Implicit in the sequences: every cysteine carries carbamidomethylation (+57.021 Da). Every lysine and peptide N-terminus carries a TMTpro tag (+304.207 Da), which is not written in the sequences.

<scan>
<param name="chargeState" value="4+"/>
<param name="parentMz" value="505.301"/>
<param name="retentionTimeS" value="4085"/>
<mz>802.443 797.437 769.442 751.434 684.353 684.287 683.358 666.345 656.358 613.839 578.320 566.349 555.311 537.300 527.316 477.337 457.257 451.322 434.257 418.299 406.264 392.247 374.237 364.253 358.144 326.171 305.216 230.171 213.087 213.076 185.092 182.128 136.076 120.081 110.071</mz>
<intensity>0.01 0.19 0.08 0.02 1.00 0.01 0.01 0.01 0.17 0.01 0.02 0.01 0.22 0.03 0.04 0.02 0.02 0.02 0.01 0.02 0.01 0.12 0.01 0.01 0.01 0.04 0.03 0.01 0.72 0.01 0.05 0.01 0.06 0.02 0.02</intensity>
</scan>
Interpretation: LTQEHIEALLDK - high, 90%
Theoretical neutral mass: 2017.1705 Da
Share of listed intensity explained: 5%
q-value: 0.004
From protein: Serine/threonine-protein kinase B-raf (BRAF, P15056)
Residues: 56-67
Observed mass: 2017.175 Da
Peaks accounted for:
451.322: y1
566.349: y2
418.299: b1
457.257: b5++
578.320: b7++
613.839: b8++
110.071: H immonium
305.216: intact tag

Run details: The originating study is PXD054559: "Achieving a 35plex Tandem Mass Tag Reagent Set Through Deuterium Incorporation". The specimen is from Homo sapiens. Sample conditions: material: cells. Protease for the digest: trypsin. Fragment ions were generated by HCD.